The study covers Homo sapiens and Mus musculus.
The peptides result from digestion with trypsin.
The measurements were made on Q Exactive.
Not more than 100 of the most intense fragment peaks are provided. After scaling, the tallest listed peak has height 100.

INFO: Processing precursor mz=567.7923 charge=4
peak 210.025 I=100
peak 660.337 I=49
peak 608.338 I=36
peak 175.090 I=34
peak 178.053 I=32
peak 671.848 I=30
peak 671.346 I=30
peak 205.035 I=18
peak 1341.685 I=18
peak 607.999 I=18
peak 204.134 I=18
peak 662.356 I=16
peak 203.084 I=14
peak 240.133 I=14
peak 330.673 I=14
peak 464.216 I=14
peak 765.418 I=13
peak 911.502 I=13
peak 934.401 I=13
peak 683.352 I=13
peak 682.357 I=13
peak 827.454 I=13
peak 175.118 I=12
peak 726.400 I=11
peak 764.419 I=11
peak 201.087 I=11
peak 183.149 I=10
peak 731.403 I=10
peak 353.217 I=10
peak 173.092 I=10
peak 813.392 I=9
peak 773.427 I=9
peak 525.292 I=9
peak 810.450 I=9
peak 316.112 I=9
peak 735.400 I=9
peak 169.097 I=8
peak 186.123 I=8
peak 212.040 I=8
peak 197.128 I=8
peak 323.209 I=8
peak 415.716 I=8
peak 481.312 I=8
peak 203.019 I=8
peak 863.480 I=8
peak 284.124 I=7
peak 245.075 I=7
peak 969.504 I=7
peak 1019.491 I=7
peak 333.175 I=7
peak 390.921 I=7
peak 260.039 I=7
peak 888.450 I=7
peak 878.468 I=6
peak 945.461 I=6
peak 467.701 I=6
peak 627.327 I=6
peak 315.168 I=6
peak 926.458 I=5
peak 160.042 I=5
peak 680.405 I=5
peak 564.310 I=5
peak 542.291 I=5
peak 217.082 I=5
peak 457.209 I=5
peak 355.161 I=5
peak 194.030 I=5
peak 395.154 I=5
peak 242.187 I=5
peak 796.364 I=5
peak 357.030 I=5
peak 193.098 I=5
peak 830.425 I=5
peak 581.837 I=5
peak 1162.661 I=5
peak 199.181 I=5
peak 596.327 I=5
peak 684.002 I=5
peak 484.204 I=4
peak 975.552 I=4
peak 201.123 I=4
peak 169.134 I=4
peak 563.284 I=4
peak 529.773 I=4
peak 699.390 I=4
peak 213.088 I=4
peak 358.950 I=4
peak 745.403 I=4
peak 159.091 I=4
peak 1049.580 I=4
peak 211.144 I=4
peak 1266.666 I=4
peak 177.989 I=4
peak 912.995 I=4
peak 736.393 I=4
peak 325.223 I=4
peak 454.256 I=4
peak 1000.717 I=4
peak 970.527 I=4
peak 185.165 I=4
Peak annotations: y2 = 204.134, y3 = 333.175, y4 = 464.216, y5 = 563.284, y6 = 660.337, y6(2+) = 330.673, y7 = 773.427, y8 = 888.450, y9 = 1019.491, y12 = 1341.685, y12(2+) = 671.346, y13(2+) = 735.400, y15(2+) = 827.454, y17(2+) = 911.502, y17(3+) = 607.999, b2 = 203.084, y2-18 = 186.123, y3-18 = 315.168, a2 = 175.090, int(PAA) = 240.133, int(DPA) = 284.124, int(AED) = 316.112, int(KPP) = 323.209, int(PAAL) = 353.217, int(DPAA) = 355.161, int(MDIP) = 457.209, int(PAALK) = 481.312, int(PPKMDI) = 682.357, y17(3+) 13C = 608.338, y12(2+) 13C = 671.848
First choice: MAEDPAALKPPKMDIPVMEGK 0.99
Theoretical neutral mass: 2267.1364 Da
Precursor error: +1.6 ppm
Explained intensity: 43%
Cleavages seen: 13 of 20
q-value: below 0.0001
Protein match: Putative monooxygenase p33MONOX (KIAA1191, Q96A73)
Stretches of unproven order: M1-A2, E3-D4, P5-A6, A7-L8, P10-K12, G20-K21